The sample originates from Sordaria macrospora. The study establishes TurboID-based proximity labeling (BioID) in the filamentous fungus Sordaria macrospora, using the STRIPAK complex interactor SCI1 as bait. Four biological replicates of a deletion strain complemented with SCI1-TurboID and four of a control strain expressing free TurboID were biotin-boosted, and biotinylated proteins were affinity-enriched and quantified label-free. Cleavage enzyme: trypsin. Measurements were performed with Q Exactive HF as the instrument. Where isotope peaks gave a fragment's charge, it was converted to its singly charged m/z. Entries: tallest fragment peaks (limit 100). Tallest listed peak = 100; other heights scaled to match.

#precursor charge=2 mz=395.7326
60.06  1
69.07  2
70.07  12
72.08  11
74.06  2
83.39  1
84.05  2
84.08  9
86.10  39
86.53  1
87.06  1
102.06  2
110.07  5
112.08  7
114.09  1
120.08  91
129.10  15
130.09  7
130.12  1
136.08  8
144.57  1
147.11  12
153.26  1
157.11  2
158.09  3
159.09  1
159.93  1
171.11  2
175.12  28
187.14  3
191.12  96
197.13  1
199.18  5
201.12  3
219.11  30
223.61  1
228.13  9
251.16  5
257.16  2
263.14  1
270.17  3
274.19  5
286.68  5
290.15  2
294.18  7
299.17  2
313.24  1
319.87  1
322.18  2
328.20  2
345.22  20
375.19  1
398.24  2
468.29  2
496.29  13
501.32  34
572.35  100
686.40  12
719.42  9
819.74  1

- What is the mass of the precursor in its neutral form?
  Multiplying (m/z − 1.00728) by 2 gives a neutral mass of 789.451 Da.

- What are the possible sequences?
  * AFAK[Formyl]AVR: 90%

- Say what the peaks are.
  72.08	immonium V
120.08	immonium F
157.11	y1-H2O
158.09	y1-NH3
171.11	internal AV
175.12	y1
191.12	a2
219.11	b2
228.13	internal AK[Formyl]
251.16	y4++
257.16	y2-NH3
274.19	y2
286.68	y5++
290.15	b3
299.17	internal AK[Formyl]A
328.20	y3-NH3
345.22	y3
398.24	internal AK[Formyl]AV
501.32	y4
572.35	y5
719.42	y6